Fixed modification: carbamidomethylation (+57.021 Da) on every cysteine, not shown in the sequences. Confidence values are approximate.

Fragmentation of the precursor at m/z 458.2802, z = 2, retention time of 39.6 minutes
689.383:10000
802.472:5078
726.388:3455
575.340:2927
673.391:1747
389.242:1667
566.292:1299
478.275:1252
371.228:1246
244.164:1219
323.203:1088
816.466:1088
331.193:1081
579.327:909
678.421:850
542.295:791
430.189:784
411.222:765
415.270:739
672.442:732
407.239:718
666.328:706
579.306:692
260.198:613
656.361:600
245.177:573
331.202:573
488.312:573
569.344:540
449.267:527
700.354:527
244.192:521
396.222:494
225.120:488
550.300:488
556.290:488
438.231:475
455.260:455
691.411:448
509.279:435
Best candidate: ILNSVELK
Est. probability: 99%
Calculated monoisotopic mass: 914.5437 Da; Error: +2.4 ppm; Matched intensity: 49%; Bonds covered: 6 of 7; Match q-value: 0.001; Stretches of unproven order: L7-K8
Explained peaks: y6 at 689.383, y7 at 802.472, y5 at 575.340, y3 at 389.242, y3-H2O at 371.228, b3-H2O at 323.203, b4-NH3 at 411.222, y2 at 260.198, b6 at 656.361, y4 at 488.312

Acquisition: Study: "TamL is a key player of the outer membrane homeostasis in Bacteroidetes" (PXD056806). Organism: Flavobacterium johnsoniae. Conditions of this sample: medium: CYE medium. The peptides come from proteins digested with trypsin. Data were collected on timsTOF Pro.